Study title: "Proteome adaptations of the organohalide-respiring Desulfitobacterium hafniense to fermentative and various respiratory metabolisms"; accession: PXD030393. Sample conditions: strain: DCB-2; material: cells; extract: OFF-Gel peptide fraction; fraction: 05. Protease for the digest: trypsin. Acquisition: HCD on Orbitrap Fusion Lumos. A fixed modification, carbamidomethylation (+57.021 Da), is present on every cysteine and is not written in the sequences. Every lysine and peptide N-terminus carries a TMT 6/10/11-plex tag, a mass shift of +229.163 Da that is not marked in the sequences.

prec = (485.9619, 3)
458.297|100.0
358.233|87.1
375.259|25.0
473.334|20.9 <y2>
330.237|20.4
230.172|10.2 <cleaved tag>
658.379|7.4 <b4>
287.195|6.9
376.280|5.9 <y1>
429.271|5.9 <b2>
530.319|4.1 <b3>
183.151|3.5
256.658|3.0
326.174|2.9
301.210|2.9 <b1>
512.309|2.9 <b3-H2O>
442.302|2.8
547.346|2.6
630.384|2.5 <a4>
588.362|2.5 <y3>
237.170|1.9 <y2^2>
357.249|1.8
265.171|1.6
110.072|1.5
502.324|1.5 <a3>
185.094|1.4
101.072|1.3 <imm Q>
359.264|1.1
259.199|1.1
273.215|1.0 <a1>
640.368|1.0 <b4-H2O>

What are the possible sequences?
AQTQPLDPK (99%)

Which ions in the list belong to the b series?
b1, b2, b3 and b4.

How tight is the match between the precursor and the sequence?
The computed m/z is 485.9572; the error is therefore +9.6 ppm.